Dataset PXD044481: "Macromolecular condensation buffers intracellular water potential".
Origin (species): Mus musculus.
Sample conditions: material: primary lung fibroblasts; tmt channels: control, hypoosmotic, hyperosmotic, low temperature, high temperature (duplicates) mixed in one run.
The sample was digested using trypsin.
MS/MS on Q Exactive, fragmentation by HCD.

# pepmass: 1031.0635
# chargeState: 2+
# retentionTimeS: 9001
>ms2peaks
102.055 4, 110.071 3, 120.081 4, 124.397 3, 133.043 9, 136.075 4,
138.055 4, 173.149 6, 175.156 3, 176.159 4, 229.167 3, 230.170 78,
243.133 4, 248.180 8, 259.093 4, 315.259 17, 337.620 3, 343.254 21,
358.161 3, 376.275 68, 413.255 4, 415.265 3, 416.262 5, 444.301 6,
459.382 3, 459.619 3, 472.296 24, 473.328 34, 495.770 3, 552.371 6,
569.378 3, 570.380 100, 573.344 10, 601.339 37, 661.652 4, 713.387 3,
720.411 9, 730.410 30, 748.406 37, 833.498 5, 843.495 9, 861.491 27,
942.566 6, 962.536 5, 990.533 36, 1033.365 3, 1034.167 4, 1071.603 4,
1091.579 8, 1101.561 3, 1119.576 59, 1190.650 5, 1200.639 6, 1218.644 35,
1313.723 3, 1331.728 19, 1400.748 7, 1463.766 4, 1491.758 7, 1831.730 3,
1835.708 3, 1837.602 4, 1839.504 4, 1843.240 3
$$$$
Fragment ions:
y1 +K(+229.16)	376.28
y2 +P	473.33
y3 +P	570.38
y4 +C(+57.02)	730.41
y5 +L	843.50
y6 +V	942.57
y7 +E	1071.60
y8 +E	1200.64
y9 +L	1313.72
b1 +(+229.16)-I	343.25
b2 +E	472.30
b3 +E	601.34
b4 +F	748.41
b5 +L	861.49
b6 +E	990.53
b7 +E	1119.58
b8 +V	1218.64
b9 +L	1331.73
b10 +C(+57.02)	1491.76
y3-H2O	552.37
y4-NH3	713.39
b7-H2O	1101.56
a1	315.26
a2	444.30
a3	573.34
a4	720.41
a5	833.50
a6	962.54
a7	1091.58
a8	1190.65
a10	1463.77
internal-LE	243.13
internal-EE	259.09
internal-EEV	358.16
imm E	102.06
imm F	120.08
imm C(cam)	133.04
whole tag	230.17
Match: (+229.16)-IEEFLEEVLC(+57.02)PPK(+229.16) - 0.90
Elemental formula: C89[13C]8H155N17[15N]2O27S; Theoretical neutral mass: 2060.1270 Da; Precursor mass error: -7.0 ppm; Backbone bonds with an ion: 12 of 12; Species: Mus musculus; Measured neutral mass: 2060.112 Da